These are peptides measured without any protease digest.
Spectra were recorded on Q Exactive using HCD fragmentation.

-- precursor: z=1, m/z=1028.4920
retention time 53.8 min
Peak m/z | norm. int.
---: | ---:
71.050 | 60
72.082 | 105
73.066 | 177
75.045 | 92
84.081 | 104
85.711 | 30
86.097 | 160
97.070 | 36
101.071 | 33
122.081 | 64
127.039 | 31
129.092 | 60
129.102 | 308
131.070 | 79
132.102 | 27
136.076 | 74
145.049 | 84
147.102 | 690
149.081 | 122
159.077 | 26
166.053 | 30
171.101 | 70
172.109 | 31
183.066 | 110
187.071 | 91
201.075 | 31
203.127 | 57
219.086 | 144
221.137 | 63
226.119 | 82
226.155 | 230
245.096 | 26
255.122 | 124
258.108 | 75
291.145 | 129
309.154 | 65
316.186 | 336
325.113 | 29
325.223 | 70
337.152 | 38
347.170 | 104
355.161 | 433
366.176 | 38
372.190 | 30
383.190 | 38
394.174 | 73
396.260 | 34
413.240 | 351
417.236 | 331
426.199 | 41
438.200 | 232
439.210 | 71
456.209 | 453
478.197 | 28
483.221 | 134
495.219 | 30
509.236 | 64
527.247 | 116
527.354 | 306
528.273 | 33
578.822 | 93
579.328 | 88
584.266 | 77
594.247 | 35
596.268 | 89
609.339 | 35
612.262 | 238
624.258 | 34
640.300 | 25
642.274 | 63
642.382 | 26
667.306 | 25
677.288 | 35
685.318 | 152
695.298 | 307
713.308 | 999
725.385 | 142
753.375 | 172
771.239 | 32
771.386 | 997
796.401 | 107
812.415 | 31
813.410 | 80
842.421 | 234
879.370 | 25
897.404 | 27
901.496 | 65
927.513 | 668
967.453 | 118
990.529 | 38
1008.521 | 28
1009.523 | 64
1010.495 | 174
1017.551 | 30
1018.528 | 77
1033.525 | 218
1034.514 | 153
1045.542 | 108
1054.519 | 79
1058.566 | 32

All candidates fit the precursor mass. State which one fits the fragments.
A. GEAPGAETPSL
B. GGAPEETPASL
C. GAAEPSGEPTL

A
Matches (b and y ions) = 11 for A, 3 for B and 3 for C.

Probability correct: 99%
Identified fragments: [(713.308, "b8"), (771.386, "y8"), (456.209, "internal PGAET"), (355.161, "b4"), (316.186, "y3"), (417.236, "y4"), (695.298, "b8-H2O"), (612.262, "b7"), (842.421, "y9"), (753.375, "y8-H2O"), (86.097, "Imm-L/I"), (685.318, "a8"), (483.221, "b6"), (187.071, "b2"), (226.119, "internal APG"), (584.266, "a7"), (258.108, "b3"), (394.174, "b5-H2O"), (594.247, "b7-H2O"), (132.102, "y1"), (159.077, "a2")]